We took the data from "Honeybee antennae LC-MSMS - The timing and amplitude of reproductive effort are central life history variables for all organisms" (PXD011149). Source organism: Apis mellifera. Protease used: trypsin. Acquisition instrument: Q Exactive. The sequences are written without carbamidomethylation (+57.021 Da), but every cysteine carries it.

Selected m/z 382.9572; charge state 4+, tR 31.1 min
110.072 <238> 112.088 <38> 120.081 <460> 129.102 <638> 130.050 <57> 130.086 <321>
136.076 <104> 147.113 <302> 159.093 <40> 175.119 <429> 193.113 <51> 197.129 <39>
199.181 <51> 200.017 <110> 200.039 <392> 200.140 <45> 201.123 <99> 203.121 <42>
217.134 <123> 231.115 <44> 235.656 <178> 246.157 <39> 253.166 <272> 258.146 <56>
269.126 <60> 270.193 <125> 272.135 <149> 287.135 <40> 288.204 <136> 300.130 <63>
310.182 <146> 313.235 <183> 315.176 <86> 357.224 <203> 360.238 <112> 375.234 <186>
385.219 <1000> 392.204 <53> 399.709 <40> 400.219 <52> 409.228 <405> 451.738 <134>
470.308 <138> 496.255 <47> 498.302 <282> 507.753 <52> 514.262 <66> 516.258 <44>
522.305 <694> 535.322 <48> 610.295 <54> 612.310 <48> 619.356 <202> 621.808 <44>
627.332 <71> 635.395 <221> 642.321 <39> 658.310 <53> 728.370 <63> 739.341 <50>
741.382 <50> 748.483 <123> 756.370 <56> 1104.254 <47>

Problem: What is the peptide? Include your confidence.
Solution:
1) IRDLENLRENEK [confident]

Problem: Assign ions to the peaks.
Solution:
- imm R-NH3, 112.088
- y1-H2O, 129.102
- y1-NH3, 130.086
- y1, 147.113
- b3++, 193.113
- b2-NH3, 253.166
- y2-H2O, 258.146
- b2, 270.193
- a3, 357.224
- b3, 385.219
- y7++, 451.738
- a4, 470.308
- b4, 498.302
- internal-RDLE, 514.262
- y8++, 516.258
- b10++, 627.332
- y5-NH3, 658.310
- b6, 741.382

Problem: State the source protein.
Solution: Lamin-C isoform X1 (LOC413222, A0A7M7IPV2), residues 334 to 345.

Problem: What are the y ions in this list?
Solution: y1, y7 and y8.

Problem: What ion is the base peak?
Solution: The signal at m/z 385.219 corresponds to b3, namely the first 3 residues (IRD), charge 1+.

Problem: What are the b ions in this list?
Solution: b2, b3, b4, b6 and b10.